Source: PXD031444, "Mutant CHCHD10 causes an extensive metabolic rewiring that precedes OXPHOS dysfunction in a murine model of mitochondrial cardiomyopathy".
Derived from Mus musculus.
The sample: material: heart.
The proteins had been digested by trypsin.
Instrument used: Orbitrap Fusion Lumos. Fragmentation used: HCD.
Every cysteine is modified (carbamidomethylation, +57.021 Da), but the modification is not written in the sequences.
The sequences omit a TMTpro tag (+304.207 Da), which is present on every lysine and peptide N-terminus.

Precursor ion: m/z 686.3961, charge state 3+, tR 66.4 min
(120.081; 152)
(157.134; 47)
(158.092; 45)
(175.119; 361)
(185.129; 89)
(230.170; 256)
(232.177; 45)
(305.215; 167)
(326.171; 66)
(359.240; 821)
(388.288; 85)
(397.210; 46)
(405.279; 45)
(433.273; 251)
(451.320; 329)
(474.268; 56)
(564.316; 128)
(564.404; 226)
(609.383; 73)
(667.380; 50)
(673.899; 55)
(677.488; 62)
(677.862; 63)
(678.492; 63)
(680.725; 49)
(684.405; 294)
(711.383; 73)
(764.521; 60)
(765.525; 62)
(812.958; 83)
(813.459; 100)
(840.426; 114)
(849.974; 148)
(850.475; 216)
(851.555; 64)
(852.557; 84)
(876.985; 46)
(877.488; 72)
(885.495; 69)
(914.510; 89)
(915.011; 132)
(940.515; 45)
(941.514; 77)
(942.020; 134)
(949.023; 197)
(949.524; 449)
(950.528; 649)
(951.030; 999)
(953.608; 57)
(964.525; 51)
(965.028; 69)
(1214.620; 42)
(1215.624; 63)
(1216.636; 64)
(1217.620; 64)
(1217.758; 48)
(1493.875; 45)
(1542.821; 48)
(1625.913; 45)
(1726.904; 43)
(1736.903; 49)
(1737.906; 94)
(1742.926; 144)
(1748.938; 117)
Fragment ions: y1+ (175.12) | y3+ (359.24) | y4+ (474.27) | y6+ (684.41) | y8+ (1217.76) | y8++ (609.38) | y9++ (673.90) | y10+ (1493.88) | y11++ (812.96) | b1+ (433.27) | b2+ (564.32) | b3+ (711.38) | b4+ (840.43) | b9++ (849.97) | b10++ (885.50) | y1-NH3+ (158.09) | y6-NH3+ (667.38) | b10-NH3++ (876.99) | a1+ (405.28) | prec-NH3+++ (680.73) | internal PLD (326.17) | internal PLDA (397.21) | immonium F (120.08) | whole tag (305.22) | y11++ M+1 (813.46) | b9++ M+1 (850.48) | b10-NH3++ M+1 (877.49)
What it could be:
  QMFETKPLDALR | 0.99
Mods: only the fixed ones | Explained intensity: 41% | Source protein: Xin actin-binding repeat-containing protein 1 (Xirp1, O70373) | Position in protein: 158-169 | Residues whose order the peaks leave open: T5-K6, P7-L8